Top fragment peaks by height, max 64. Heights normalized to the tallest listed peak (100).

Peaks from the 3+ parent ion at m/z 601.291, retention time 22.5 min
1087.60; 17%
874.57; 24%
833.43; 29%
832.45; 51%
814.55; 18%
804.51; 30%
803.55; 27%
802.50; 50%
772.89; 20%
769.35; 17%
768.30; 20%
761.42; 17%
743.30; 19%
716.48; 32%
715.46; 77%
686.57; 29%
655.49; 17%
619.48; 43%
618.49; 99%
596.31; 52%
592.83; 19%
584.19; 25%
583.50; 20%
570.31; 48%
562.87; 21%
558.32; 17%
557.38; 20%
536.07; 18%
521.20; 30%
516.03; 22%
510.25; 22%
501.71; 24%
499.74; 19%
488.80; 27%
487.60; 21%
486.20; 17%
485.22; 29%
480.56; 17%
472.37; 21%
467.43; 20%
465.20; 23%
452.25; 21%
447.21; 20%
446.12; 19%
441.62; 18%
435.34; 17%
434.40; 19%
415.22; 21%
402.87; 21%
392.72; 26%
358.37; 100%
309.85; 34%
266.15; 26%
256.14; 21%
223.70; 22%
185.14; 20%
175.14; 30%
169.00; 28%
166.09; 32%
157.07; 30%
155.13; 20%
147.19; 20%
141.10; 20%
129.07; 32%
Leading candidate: EAM[+15.9949]RAEGAPASPPSTGTR
Match confidence: 99%
Modifications: oxidation on M3; Monoisotopic mass: 1800.8425 Da; Cleavages seen: 8 of 17; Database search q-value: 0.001; Source protein: Obscurin (OBSCN, Q5VST9); Position in protein: 228-245; Precursor neutral mass: 1800.851 Da; Residues the ladder does not order: E1-G7, P13-S14, T15-T17
Identified fragments: y1 = 175.14 | y6(2+) = 309.85 | y7(2+) = 358.37 | y4 = 434.40 | b9(2+) = 465.20 | y5 or y11(2+) = 521.20 | b5-H2O = 557.38 | b12(2+) = 592.83 | y6 = 618.49 | y6 isotope = 619.48 | y7 = 715.46 | y7 isotope = 716.48 | b7 = 761.42 | y8 = 802.50 | y8 isotope = 803.55 | b17(2+) = 814.55 | b8 = 832.45 | b8 isotope = 833.43 | b11 = 1087.60

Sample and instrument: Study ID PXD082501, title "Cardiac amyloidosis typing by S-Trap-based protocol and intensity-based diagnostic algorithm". Sampled organism(s): Homo sapiens. The study proposes an S-Trap-based microproteomics workflow on laser-capture microdissected Congo-red-positive areas of endomyocardial biopsies, with an intensity-based scoring algorithm for amyloid typing. Mass spectrometry typing was compared with immunohistochemistry and clinical data in patients with cardiac amyloidosis and inconclusive immunohistochemistry or atypical phenotype. Sample details: material: endomyocardial biopsy, amyloid-rich microdissected area; clinical group: cardiac amyloidosis; extract: S-Trap tryptic digest. Digestion protease: trypsin. Fragment spectra were generated by HCD and measured on Orbitrap Fusion. Fragment m/z values are accurate only to about 0.5.